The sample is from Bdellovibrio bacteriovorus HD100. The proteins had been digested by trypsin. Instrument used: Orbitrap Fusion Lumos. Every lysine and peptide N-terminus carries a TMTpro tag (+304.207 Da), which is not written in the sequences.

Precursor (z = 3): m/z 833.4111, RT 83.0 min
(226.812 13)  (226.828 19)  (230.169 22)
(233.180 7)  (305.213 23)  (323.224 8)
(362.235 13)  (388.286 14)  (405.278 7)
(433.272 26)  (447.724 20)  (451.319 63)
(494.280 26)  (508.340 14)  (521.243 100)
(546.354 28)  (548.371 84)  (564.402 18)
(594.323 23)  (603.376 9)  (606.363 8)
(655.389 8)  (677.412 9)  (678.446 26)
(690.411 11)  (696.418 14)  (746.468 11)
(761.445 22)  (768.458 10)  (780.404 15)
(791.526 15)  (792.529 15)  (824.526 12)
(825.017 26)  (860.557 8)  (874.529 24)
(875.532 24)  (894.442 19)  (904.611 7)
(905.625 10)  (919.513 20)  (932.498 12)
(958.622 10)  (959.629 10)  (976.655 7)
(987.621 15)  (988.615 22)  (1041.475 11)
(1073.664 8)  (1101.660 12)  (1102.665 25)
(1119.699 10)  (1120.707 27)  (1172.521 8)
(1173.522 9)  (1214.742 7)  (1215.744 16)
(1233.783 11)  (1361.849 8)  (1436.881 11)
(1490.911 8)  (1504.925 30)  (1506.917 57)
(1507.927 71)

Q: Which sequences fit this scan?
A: SMAWNM(ox)MYMLGGGAEPK (confidence 0.99)

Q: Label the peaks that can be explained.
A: 305.213 [intact tag] | 451.319 [y1] | 548.371 [y2] | 594.323 [b3] | 677.412 [y3] | 780.404 [b4] | 894.442 [b5] | 919.513 [y7] | 1041.475 [b6] | 1172.521 [b7] | 1173.522 [b7 isotope]

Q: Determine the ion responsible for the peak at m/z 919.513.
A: The ion y7 gives the peak at m/z 919.513; it corresponds to the last 7 residues (GGGAEPK), charge 1+.

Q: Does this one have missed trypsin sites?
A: There are none.

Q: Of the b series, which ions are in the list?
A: b3, b4, b5, b6 and b7.

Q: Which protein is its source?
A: Citrate synthase (citZ, Q6MQB4), residues 158 to 174.